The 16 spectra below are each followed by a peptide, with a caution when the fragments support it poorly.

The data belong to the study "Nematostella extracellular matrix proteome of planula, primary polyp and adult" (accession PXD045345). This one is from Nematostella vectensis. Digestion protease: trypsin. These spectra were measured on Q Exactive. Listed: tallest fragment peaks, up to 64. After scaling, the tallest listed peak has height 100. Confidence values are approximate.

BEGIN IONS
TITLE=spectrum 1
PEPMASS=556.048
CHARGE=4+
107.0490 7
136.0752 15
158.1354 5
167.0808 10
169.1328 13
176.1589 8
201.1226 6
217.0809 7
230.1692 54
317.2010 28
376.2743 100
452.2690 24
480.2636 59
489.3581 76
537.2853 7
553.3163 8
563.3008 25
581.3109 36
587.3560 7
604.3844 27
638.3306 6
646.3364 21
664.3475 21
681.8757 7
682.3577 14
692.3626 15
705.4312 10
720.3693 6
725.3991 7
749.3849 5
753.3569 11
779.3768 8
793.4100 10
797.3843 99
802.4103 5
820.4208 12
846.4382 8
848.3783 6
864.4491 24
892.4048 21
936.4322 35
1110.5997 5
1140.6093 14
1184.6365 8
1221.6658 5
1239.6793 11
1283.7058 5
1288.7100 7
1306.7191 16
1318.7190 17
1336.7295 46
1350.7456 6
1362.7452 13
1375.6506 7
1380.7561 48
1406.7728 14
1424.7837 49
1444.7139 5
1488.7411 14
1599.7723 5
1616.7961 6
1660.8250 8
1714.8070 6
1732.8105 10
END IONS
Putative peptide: no reliable match
Neutral mass: 2220.163 Da

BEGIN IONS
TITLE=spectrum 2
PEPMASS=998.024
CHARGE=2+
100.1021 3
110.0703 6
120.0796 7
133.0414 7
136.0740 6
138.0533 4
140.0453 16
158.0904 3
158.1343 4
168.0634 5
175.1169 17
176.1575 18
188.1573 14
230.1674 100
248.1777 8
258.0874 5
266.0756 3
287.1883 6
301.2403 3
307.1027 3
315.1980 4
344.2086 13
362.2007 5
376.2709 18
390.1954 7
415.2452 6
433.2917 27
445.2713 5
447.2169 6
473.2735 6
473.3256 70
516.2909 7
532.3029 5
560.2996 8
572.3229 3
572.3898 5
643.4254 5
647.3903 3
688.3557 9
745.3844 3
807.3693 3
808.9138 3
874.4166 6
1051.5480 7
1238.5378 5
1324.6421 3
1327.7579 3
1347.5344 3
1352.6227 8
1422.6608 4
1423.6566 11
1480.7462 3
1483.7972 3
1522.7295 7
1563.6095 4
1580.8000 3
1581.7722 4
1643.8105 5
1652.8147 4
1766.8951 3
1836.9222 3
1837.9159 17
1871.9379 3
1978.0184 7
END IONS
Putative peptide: (tmt)-C(cam)GLQGEC(cam)FGIAVPK(tmt) picked at isotope +1, very high, 99%
Mods: a TMT 6/10/11-plex tag on the N-terminus, carbamidomethylation on C1, carbamidomethylation on C7 and a TMT 6/10/11-plex tag on K14 | Chemical formula: C82[13C]8H146N20[15N]2O24S2 | Intensity explained: 49% | Backbone bonds with an ion: 11 of 13 | Taxon: Nematostella vectensis | Neutral mass: 1994.033 Da (M+1 peak) | Order taken from the database: C7-G9
Peaks accounted for: {"376.2709": "y1", "473.3256": "y2", "572.3898": "y3", "643.4254": "y4", "390.1954": "b1", "447.2169": "b2", "560.2996": "b3", "688.3557": "b4", "745.3844": "b5", "874.4166": "b6", "1238.5378": "b9", "1422.6608": "b11", "362.2007": "a1", "532.3029": "a3", "120.0796": "imm(F)", "133.0414": "imm(C(cam))", "230.1674": "tag ion", "1423.6566": "b11 M+1"}

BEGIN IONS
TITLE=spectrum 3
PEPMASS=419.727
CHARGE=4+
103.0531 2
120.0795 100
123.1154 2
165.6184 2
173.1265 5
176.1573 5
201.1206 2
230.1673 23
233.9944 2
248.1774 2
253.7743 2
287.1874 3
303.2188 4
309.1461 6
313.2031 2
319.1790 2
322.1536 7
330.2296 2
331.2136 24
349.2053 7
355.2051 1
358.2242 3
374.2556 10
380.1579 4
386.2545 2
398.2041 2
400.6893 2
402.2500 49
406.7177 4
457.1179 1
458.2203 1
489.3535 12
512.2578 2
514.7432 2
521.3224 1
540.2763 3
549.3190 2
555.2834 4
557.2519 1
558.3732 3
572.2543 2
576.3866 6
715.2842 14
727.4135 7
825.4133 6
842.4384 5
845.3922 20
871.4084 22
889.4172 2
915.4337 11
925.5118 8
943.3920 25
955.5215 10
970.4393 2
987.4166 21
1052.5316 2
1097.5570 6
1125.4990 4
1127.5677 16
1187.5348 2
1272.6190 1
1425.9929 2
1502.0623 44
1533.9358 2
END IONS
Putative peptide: (tmt)-TAFGDIDISLK(tmt), carrying a calcium ion in place of two protons (+37.947 Da) at an undetermined site, high, 90%
Taxon: Nematostella vectensis | Neutral mass: 1674.879 Da
Peaks accounted for: {"489.3535": "y2", "576.3866": "y3", "842.4384": "y5", "955.5215": "y6", "1127.5677": "y8", "331.2136": "b1", "402.2500": "b2", "549.3190": "b3", "987.4166": "b7", "1187.5348": "b9", "558.3732": "y3-H2O", "825.4133": "y5-NH3", "1052.5316": "y7-H2O", "555.2834": "y8-H2O^2", "303.2188": "a1", "374.2556": "a2", "521.3224": "a3", "173.1265": "internal IS-CO", "201.1206": "internal IS", "120.0795": "imm(F)", "230.1673": "tag ion"}

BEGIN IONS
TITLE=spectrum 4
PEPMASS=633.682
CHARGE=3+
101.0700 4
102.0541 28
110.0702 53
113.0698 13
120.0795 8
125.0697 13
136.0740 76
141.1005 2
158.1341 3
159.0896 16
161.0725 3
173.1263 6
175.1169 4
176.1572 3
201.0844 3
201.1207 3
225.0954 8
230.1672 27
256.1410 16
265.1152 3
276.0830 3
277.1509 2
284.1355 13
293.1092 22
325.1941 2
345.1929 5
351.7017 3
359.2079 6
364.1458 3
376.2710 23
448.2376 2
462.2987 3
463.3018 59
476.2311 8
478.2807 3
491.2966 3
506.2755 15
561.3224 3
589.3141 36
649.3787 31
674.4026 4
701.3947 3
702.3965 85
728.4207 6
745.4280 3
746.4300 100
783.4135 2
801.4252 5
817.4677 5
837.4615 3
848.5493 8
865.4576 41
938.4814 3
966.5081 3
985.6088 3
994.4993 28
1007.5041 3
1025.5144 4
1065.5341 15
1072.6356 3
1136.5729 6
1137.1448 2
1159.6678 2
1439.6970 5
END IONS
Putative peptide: (tmt)-DMLLYEAAP(ox)WSK(tmt) picked at isotope +1, very high, 98%
Mods: a TMT 6/10/11-plex tag on the N-terminus, oxidation on P9 and a TMT 6/10/11-plex tag on K12 | Chemical formula: C82[13C]8H138N16[15N]2O24S | Intensity explained: 61% | Backbone bonds with an ion: 11 of 11 | Taxon: Nematostella vectensis | Neutral mass: 1898.024 Da (M+1 peak) | Order taken from the database: none
Peaks accounted for: {"376.2710": "y1", "463.3018": "y2", "649.3787": "y3", "325.1941": "y3^2", "345.1929": "b1", "476.2311": "b2", "589.3141": "b3", "702.3965": "b4", "865.4576": "b5", "994.4993": "b6", "1065.5341": "b7", "1136.5729": "b8", "448.2376": "a2", "561.3224": "a3", "674.4026": "a4", "837.4615": "a5", "966.5081": "a6", "201.0844": "internal EA", "265.1152": "internal YE-CO", "277.1509": "internal LY", "293.1092": "internal YE", "364.1458": "internal YEA", "102.0541": "imm(E)", "136.0740": "imm(Y)", "159.0896": "imm(W)", "230.1672": "tag ion"}

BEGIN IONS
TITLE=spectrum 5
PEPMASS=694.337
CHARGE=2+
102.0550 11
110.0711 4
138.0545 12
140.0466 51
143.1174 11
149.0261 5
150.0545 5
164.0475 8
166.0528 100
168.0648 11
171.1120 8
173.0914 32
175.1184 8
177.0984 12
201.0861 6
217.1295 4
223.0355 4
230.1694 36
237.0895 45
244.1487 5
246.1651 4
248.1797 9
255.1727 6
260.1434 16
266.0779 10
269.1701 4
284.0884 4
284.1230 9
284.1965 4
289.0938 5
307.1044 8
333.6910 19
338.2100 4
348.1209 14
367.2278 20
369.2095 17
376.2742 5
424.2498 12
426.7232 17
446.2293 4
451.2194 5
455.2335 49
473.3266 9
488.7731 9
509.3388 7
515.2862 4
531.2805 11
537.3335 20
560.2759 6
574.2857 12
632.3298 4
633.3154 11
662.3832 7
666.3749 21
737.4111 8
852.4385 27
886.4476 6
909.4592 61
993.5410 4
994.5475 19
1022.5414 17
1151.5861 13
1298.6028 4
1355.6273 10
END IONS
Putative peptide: (tmt)-HGIEADGIEAM(ox), very high, 99%
Mods: a TMT 6/10/11-plex tag on the N-terminus and oxidation on M11 | Chemical formula: C55[13C]4H95N14[15N]O21S | Intensity explained: 63% | Backbone bonds with an ion: 10 of 10 | Taxon: Nematostella vectensis | Neutral mass: 1386.659 Da | Specificity: one end was not made by the enzyme | Order taken from the database: none
Peaks accounted for: {"166.0528": "y1", "237.0895": "y2", "367.2278": "b1", "424.2498": "b2", "537.3335": "b3", "666.3749": "b4", "737.4111": "b5", "369.2095": "b5^2", "852.4385": "b6", "426.7232": "b6^2", "909.4592": "b7", "455.2335": "b7^2", "1022.5414": "b8", "1151.5861": "b9", "173.0914": "y2-CH4SO", "348.1209": "y3-H2O", "446.2293": "b7-H2O^2", "509.3388": "a3", "994.5475": "a8", "143.1174": "internal GI-CO", "171.1120": "internal GI", "201.0861": "internal EA", "102.0550": "imm(E)", "110.0711": "imm(H)", "230.1694": "tag ion"}

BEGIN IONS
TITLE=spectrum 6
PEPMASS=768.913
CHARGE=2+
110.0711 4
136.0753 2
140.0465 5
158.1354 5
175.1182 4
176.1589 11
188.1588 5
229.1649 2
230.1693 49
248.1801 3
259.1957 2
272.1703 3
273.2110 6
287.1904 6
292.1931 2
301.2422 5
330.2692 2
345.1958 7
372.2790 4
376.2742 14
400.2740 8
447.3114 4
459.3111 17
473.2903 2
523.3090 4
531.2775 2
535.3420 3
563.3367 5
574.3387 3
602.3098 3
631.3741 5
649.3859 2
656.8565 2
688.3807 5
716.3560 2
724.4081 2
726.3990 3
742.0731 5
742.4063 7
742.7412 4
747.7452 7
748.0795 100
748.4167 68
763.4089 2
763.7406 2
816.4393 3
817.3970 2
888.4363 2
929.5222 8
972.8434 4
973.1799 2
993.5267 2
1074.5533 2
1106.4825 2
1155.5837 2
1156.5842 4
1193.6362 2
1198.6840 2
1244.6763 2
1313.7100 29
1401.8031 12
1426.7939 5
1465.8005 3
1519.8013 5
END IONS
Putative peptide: (tmt)-DWANTAW(ox)AK(tmt), low, 40% / another sequence or form, low, 60%
Neutral mass: 1535.811 Da
Peaks accounted for: {"376.2742": "y1", "447.3114": "y2", "649.3859": "y3", "345.1958": "b1", "531.2775": "b2", "602.3098": "b3", "716.3560": "b4", "817.3970": "b5", "888.4363": "b6", "631.3741": "y3-H2O", "230.1693": "tag ion"}

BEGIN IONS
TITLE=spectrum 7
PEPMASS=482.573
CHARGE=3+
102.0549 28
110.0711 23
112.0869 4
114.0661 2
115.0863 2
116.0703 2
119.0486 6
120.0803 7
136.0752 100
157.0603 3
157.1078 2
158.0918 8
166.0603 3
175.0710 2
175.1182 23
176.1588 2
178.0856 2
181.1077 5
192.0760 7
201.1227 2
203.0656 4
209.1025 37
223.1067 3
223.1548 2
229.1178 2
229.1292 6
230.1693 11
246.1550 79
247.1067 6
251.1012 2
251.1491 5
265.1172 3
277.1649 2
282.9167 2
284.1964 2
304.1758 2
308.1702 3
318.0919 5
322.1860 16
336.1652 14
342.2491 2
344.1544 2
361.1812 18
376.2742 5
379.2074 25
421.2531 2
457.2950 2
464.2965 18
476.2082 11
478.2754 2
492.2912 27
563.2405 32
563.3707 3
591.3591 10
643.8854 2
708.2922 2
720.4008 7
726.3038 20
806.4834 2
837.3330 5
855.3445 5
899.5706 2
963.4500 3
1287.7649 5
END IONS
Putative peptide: AHLGIVEYSDDAR, very high, 99%
Mods: none | Chemical formula: C62H96N18O22 | Intensity explained: 85% | Backbone bonds with an ion: 11 of 12 | Taxon: Nematostella vectensis | Neutral mass: 1444.697 Da | Order taken from the database: A1-H2
Peaks accounted for: {"175.1182": "y1", "246.1550": "y2", "361.1812": "y3", "476.2082": "y4", "563.2405": "y5", "726.3038": "y6", "855.3445": "y7", "209.1025": "b2", "322.1860": "b3", "379.2074": "b4", "492.2912": "b5", "591.3591": "b6", "720.4008": "b7", "157.1078": "y1-H2O", "158.0918": "y1-NH3", "229.1292": "y2-NH3", "344.1544": "y3-NH3", "708.2922": "y6-H2O", "837.3330": "y7-H2O", "304.1758": "b3-H2O", "181.1077": "a2", "464.2965": "a5", "175.0710": "internal SD-CO", "201.1227": "internal VE-CO", "203.0656": "internal SD", "223.1067": "internal YS-CO", "223.1548": "internal HL-CO", "229.1178": "internal VE", "251.1012": "internal YS", "251.1491": "internal HL", "284.1964": "internal LGI", "308.1702": "internal HLG", "318.0919": "internal SDD", "421.2531": "internal HLGI", "102.0549": "imm(E)", "110.0711": "imm(H)", "112.0869": "imm(R-NH3)", "136.0752": "imm(Y)"}

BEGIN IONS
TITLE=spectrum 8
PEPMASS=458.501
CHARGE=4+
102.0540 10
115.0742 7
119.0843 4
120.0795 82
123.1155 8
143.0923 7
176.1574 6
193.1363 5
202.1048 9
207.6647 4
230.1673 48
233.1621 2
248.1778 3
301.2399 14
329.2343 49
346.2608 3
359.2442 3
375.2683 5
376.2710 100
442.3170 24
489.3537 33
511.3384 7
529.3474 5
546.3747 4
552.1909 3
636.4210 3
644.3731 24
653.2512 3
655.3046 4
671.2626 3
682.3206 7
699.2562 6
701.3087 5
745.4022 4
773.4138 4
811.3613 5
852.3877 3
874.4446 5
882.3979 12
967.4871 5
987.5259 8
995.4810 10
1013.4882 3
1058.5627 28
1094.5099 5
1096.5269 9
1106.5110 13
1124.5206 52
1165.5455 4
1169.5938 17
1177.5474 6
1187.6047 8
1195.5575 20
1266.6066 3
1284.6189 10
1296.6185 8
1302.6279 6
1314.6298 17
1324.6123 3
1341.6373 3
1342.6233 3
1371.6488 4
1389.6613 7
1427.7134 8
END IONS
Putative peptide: (tmt)-VISDEALEAFLK(tmt) plus a calcium ion in place of two protons (+37.947 Da), site not determined, high, 90%
Taxon: Nematostella vectensis | Neutral mass: 1829.975 Da
Peaks accounted for: {"376.2710": "y1", "489.3537": "y2", "636.4210": "y3", "874.4446": "y5", "987.5259": "y6", "1058.5627": "y7", "1187.6047": "y8", "1302.6279": "y9", "1389.6613": "y10", "329.2343": "b1", "442.3170": "b2", "529.3474": "b3", "644.3731": "b4", "773.4138": "b5", "1124.5206": "b8", "1195.5575": "b9", "1342.6233": "b10", "359.2442": "y1-NH3", "1169.5938": "y8-H2O", "1284.6189": "y9-H2O", "1371.6488": "y10-H2O", "511.3384": "b3-H2O", "1106.5110": "b8-H2O", "1177.5474": "b9-H2O", "1324.6123": "b10-H2O", "301.2399": "a1", "1096.5269": "a8", "1314.6298": "a10", "102.0540": "imm(E)", "120.0795": "imm(F)", "230.1673": "tag ion"}

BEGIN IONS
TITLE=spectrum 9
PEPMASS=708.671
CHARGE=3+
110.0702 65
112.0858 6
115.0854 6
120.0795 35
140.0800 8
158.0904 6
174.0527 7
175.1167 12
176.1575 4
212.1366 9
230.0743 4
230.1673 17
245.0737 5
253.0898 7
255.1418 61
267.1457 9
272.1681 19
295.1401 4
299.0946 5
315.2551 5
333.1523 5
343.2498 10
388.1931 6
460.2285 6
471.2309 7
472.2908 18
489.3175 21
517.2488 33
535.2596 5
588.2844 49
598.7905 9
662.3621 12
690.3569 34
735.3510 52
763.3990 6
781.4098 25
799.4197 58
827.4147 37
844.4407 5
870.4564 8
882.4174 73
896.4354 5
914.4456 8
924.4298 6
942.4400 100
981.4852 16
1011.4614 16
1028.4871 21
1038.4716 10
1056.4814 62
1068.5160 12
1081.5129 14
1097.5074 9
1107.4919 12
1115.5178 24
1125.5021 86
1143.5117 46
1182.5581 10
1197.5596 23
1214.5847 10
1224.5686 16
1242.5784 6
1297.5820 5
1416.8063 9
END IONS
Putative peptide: (tmt)-IEW(diox)HDNSVFFAGGMPR, high, 90%
Mods: a TMT 6/10/11-plex tag on the N-terminus and dioxidation on W3 | Chemical formula: C93[13C]4H139N24[15N]O27S | Intensity explained: 83% | Backbone bonds with an ion: 14 of 15 | Taxon: Nematostella vectensis | Neutral mass: 2122.991 Da | Order taken from the database: G13-M14
Peaks accounted for: {"175.1167": "y1", "272.1681": "y2", "460.2285": "y4", "517.2488": "y5", "588.2844": "y6", "735.3510": "y7", "882.4174": "y8", "981.4852": "y9", "1068.5160": "y10", "1182.5581": "y11", "1297.5820": "y12", "343.2498": "b1", "472.2908": "b2", "690.3569": "b3", "827.4147": "b4", "942.4400": "b5", "1056.4814": "b6", "1143.5117": "b7", "1242.5784": "b8", "158.0904": "y1-NH3", "255.1418": "y2-NH3", "924.4298": "b5-H2O", "1038.4716": "b6-H2O", "1125.5021": "b7-H2O", "1224.5686": "b8-H2O", "315.2551": "a1", "662.3621": "a3", "799.4197": "a4", "914.4456": "a5", "1028.4871": "a6", "1115.5178": "a7", "1214.5847": "a8", "230.0743": "internal DN", "253.0898": "internal HD", "267.1457": "internal FF-CO", "295.1401": "internal FF", "333.1523": "internal FAGG", "110.0702": "imm(H)", "112.0858": "imm(R-NH3)", "120.0795": "imm(F)", "230.1673": "tag ion"}

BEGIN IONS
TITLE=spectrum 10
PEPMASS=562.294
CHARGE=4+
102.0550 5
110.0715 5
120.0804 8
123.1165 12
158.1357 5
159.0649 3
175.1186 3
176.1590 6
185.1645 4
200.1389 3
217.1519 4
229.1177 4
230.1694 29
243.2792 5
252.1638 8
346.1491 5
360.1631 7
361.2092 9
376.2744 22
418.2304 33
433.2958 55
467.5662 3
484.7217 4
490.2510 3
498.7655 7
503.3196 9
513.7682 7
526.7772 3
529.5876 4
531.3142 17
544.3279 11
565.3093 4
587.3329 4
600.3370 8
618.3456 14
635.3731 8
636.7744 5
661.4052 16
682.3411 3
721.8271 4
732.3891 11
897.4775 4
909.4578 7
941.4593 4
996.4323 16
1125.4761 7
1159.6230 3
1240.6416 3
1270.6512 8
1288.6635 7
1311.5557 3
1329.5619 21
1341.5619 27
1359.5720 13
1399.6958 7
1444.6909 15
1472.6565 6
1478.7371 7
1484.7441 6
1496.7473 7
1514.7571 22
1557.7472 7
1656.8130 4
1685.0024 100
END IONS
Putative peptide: (tmt)-MGISNPEEFSLLVEGK(tmt) + a potassium ion in place of a proton (+37.956 Da) (site open), high, 90%
Taxon: Nematostella vectensis | Neutral mass: 2245.147 Da
Peaks accounted for: {"376.2744": "y1", "433.2958": "y2", "217.1519": "y2^2", "661.4052": "y4", "1514.7571": "y11", "361.2092": "b1", "418.2304": "b2", "531.3142": "b3", "618.3456": "b4", "732.3891": "b5", "996.4323": "b7", "1125.4761": "b8", "1359.5720": "b10", "1472.6565": "b11", "544.3279": "y3-H2O", "1399.6958": "y10-H2O", "1496.7473": "y11-H2O", "600.3370": "b4-H2O", "1341.5619": "b10-H2O", "503.3196": "a3", "229.1177": "internal VE", "102.0550": "imm(E)", "120.0804": "imm(F)", "230.1694": "tag ion"}

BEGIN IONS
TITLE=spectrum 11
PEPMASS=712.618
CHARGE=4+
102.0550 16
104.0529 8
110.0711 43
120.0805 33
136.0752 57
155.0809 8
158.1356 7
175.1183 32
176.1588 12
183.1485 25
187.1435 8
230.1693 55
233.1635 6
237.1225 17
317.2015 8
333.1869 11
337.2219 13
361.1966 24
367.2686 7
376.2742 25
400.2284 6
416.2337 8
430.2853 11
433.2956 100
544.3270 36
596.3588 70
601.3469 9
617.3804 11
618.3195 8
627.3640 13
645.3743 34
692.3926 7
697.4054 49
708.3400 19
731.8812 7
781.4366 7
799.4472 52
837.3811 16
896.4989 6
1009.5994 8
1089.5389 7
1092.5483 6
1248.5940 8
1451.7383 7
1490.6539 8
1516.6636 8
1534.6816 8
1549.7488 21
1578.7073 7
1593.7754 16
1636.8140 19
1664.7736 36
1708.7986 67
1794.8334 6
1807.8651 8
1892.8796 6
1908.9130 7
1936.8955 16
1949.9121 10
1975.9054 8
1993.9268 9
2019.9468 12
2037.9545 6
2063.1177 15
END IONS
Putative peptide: (tmt)-SLNTPGPIFIGGGDDVETLTYGK(tmt) with a calcium ion in place of two protons (+37.947 Da); the site is not settled, high, 90%
Taxon: Nematostella vectensis | Neutral mass: 2846.443 Da
Peaks accounted for: {"376.2742": "y1", "433.2956": "y2", "596.3588": "y3", "697.4054": "y4", "1578.7073": "y13", "317.2015": "b1", "430.2853": "b2", "544.3270": "b3", "645.3743": "b4", "799.4472": "b6", "896.4989": "b7", "1593.7754": "b14", "1708.7986": "b15", "1807.8651": "b16", "1936.8955": "b17", "2037.9545": "b18", "627.3640": "b4-H2O", "781.4366": "b6-H2O", "2019.9468": "b18-H2O", "617.3804": "a4", "1908.9130": "a17", "155.0809": "internal PG", "102.0550": "imm(E)", "120.0805": "imm(F)", "136.0752": "imm(Y)", "230.1693": "tag ion"}

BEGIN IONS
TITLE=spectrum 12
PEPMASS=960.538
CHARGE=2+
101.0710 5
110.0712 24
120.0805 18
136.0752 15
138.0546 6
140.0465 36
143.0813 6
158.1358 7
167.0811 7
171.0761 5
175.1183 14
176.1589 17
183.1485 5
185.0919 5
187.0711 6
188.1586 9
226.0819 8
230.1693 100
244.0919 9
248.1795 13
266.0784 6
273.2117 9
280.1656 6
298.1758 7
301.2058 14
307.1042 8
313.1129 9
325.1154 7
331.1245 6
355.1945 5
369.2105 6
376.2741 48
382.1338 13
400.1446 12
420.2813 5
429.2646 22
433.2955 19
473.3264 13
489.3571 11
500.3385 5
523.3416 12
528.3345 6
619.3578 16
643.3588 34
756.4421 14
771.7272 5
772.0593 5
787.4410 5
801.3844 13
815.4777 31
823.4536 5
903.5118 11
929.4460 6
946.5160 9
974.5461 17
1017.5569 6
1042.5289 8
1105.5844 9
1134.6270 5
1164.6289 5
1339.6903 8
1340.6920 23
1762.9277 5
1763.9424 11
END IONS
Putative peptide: (tmt)-AQVDIFAMPVGEGK(tmt), very high, 99%
Mods: a TMT 6/10/11-plex tag on the N-terminus and a TMT 6/10/11-plex tag on K14 | Chemical formula: C81[13C]8H144N18[15N]2O24S | Intensity explained: 51% | Backbone bonds with an ion: 11 of 13 | Taxon: Nematostella vectensis | Neutral mass: 1919.061 Da | Specificity: one end was not made by the enzyme | Order taken from the database: P9-V10, G11-E12
Peaks accounted for: {"376.2741": "y1", "433.2955": "y2", "619.3578": "y4", "815.4777": "y6", "946.5160": "y7", "1017.5569": "y8", "1164.6289": "y9", "301.2058": "b1", "429.2646": "b2", "528.3345": "b3", "643.3588": "b4", "756.4421": "b5", "903.5118": "b6", "974.5461": "b7", "1105.5844": "b8", "273.2117": "a1", "500.3385": "a3", "226.0819": "internal GEG-H2O", "244.0919": "internal GEG", "101.0710": "imm(Q)", "120.0805": "imm(F)", "230.1693": "tag ion"}

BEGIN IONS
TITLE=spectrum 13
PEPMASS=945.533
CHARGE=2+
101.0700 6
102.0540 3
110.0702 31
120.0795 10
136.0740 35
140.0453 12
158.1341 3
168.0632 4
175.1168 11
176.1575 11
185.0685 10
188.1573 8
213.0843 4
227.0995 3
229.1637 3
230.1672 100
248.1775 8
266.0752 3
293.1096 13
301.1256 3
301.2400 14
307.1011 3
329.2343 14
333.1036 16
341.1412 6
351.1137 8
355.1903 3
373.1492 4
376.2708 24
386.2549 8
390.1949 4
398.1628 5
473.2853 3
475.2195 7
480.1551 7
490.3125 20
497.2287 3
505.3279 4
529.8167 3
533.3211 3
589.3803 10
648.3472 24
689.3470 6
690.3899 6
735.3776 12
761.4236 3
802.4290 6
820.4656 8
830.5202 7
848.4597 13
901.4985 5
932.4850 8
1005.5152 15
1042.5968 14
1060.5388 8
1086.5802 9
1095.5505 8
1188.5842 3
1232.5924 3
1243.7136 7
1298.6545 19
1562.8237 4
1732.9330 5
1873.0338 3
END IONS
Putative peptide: (tmt)-VGFDSLPDQLVNK(tmt), very high, 99%
Mods: a TMT 6/10/11-plex tag on the N-terminus and a TMT 6/10/11-plex tag on K13 | Chemical formula: C80[13C]8H142N18[15N]2O25 | Intensity explained: 47% | Backbone bonds with an ion: 11 of 12 | Taxon: Nematostella vectensis | Neutral mass: 1889.051 Da | Specificity: one end was not made by the enzyme | Order taken from the database: P7-D8
Peaks accounted for: {"376.2708": "y1", "490.3125": "y2", "589.3803": "y3", "830.5202": "y5", "1042.5968": "y7", "329.2343": "b1", "386.2549": "b2", "533.3211": "b3", "648.3472": "b4", "735.3776": "b5", "848.4597": "b6", "1060.5388": "b8", "1188.5842": "b9", "301.2400": "a1", "505.3279": "a3", "820.4656": "a6", "341.1412": "internal PDQ", "101.0700": "imm(Q)", "120.0795": "imm(F)", "230.1672": "tag ion"}

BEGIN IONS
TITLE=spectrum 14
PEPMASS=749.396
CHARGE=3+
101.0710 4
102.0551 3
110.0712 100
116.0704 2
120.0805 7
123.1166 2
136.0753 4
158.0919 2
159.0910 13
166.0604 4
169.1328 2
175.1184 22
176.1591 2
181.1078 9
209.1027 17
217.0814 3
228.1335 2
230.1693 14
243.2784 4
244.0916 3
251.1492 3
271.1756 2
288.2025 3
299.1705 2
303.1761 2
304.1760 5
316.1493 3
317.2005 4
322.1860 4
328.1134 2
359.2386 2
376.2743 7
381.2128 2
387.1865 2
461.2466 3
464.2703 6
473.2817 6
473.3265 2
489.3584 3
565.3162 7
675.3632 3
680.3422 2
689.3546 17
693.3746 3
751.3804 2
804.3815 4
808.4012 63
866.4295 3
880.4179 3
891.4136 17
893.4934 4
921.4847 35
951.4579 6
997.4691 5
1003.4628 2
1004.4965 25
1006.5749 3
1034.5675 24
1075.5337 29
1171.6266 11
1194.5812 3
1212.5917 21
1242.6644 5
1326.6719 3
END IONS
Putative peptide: (tmt)-SFTQN(deam)LIHALSDSENAIR, high, 90%
Mods: a TMT 6/10/11-plex tag on the N-terminus and deamidation on N5 | Chemical formula: C94[13C]4H157N26[15N]O33 | Intensity explained: 85% | Backbone bonds with an ion: 16 of 17 | Taxon: Nematostella vectensis | Neutral mass: 2245.166 Da | Order taken from the database: S13-E14
Peaks accounted for: {"175.1184": "y1", "288.2025": "y2", "359.2386": "y3", "473.2817": "y4", "689.3546": "y6", "804.3815": "y7", "891.4136": "y8", "1004.4965": "y9", "1075.5337": "y10", "1212.5917": "y11", "317.2005": "b1", "464.2703": "b2", "565.3162": "b3", "693.3746": "b4", "808.4012": "b5", "921.4847": "b6", "1034.5675": "b7", "1171.6266": "b8", "1242.6644": "b9", "158.0919": "y1-NH3", "271.1756": "y2-NH3", "1194.5812": "y11-H2O", "675.3632": "b4-H2O", "893.4934": "a6", "1006.5749": "a7", "181.1078": "internal HA-CO", "209.1027": "internal HA", "217.0814": "internal SE", "244.0916": "internal QN(deam)", "251.1492": "internal IH", "299.1705": "internal NAI", "316.1493": "internal LSD", "322.1860": "internal IHA", "387.1865": "internal ALSD", "101.0710": "imm(Q)", "102.0551": "imm(E)", "110.0712": "imm(H)", "120.0805": "imm(F)", "230.1693": "tag ion"}

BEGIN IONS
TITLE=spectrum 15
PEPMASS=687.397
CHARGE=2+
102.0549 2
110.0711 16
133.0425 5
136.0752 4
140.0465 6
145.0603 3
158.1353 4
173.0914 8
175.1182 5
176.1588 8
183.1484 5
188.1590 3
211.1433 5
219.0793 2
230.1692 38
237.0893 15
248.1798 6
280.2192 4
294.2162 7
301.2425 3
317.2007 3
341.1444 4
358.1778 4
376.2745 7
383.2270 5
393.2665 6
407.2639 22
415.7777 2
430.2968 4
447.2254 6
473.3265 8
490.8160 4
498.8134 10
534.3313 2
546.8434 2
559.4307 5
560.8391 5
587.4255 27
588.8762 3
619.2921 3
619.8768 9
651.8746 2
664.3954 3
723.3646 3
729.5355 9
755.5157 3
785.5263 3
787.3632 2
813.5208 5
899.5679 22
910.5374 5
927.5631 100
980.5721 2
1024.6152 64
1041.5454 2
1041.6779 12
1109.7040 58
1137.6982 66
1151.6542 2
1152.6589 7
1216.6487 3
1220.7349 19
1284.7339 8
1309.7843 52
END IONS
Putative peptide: (tmt)-K(tmt)PENPLM(ox)A, very high, 99%
Mods: a TMT 6/10/11-plex tag on the N-terminus, a TMT 6/10/11-plex tag on K1 and oxidation on M7 | Chemical formula: C55[13C]8H106N12[15N]2O17S | Intensity explained: 65% | Backbone bonds with an ion: 6 of 7 | Taxon: Nematostella vectensis | Neutral mass: 1372.779 Da | Specificity: one end was not made by the enzyme | Order taken from the database: P2-E3
Peaks accounted for: {"237.0893": "y2", "447.2254": "y4", "787.3632": "y7", "587.4255": "b1", "813.5208": "b3", "927.5631": "b4", "1024.6152": "b5", "1137.6982": "b6", "1284.7339": "b7", "173.0914": "y2-CH4SO", "219.0793": "y2-H2O", "383.2270": "y4-CH4SO", "723.3646": "y7-CH4SO", "910.5374": "b4-NH3", "560.8391": "b6-NH3^2", "1220.7349": "b7-CH4SO", "559.4307": "a1", "785.5263": "a3", "899.5679": "a4", "1109.7040": "a6", "183.1484": "internal PL-CO", "211.1433": "internal PL", "341.1444": "internal PEN", "358.1778": "internal PLM(ox)", "102.0549": "imm(E)", "230.1692": "tag ion"}

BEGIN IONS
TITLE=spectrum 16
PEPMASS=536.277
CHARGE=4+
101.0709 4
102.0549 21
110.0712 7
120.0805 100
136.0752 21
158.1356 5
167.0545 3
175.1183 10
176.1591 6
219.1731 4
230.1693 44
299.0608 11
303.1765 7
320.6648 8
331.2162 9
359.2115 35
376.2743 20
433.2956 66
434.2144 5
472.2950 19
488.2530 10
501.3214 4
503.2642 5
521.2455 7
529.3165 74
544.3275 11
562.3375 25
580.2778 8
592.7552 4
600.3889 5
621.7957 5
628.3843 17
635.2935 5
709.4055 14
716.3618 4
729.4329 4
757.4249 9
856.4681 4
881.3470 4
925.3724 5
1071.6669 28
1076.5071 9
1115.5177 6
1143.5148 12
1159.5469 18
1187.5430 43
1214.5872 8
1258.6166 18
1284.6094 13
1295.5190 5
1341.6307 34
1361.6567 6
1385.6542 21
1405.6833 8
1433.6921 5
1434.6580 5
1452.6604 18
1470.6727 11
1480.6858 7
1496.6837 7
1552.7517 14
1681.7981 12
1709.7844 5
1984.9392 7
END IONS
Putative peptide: none found
Neutral mass: 2141.079 Da